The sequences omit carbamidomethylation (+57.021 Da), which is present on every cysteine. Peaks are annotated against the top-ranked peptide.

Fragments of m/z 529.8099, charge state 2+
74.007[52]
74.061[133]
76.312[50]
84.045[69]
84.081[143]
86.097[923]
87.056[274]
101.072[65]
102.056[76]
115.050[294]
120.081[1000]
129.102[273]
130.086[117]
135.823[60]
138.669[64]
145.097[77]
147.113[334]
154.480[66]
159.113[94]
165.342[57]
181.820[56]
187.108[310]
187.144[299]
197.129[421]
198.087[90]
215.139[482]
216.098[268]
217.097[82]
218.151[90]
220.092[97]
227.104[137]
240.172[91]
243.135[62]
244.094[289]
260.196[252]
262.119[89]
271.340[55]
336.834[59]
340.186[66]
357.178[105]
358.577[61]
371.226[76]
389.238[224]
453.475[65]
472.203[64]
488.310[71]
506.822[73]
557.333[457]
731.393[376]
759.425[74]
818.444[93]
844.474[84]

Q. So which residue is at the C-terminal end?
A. Lysine, symbol K.

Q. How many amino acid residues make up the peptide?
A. Its length is 9 residues.

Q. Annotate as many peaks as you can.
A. 147.113 y1 +K, 260.196 y2 +L, 488.310 y4 +LN[+0.9840], 844.474 y7 +EVQ, 215.139 b2 +IT, 129.102 y1-H2O, 130.086 y1-NH3, 197.129 b2-H2O, 187.144 a2, 357.178 internal EVQ, 74.061 immonium T, 84.045 immonium E-H2O, 84.081 immonium K-NH3, 86.097 immonium L/I, 101.072 immonium Q, 102.056 immonium E

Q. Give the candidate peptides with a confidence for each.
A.
* ITEVQLN[+0.9840]LK (confidence 95%)